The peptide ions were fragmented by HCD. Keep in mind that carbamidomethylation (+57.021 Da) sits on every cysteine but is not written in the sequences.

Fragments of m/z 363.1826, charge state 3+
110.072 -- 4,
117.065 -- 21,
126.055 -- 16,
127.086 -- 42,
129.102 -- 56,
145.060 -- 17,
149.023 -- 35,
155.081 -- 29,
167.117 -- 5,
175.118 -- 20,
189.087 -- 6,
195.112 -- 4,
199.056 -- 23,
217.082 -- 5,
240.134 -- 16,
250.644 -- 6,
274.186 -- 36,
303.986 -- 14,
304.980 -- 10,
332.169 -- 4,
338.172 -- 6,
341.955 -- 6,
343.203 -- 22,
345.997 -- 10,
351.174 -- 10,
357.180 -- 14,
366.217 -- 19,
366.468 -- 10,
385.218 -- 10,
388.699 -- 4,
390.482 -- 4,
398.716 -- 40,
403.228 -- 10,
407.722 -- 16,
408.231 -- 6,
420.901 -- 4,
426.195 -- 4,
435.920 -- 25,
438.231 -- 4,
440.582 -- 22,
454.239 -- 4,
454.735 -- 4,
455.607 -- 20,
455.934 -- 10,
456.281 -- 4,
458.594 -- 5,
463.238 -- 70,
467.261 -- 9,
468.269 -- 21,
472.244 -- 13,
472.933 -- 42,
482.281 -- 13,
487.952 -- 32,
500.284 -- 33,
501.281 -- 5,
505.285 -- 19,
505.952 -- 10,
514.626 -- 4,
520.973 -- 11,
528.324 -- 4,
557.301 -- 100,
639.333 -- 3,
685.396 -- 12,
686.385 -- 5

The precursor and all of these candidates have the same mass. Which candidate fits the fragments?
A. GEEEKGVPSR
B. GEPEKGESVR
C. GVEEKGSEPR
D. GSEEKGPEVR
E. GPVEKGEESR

(D)
Looking at matched b and y ions, we get 1 for A, 2 for B, 1 for C, 11 for D and 2 for E.

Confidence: very strong
Fragment matches:
a2: 117.065
internal-GP-CO: 127.086
b2: 145.060
internal-GP: 155.081
y1: 175.118
internal-SE-CO: 189.087
internal-SE: 217.082
y4++: 250.644
y2: 274.186
y6++: 343.203
prec-H2O+++: 357.180
y3-H2O: 385.218
y7-H2O++: 398.716
y3: 403.228
y7++: 407.722
y8-H2O++: 463.238
y8++: 472.244
y4: 500.284
y5: 557.301
y6: 685.396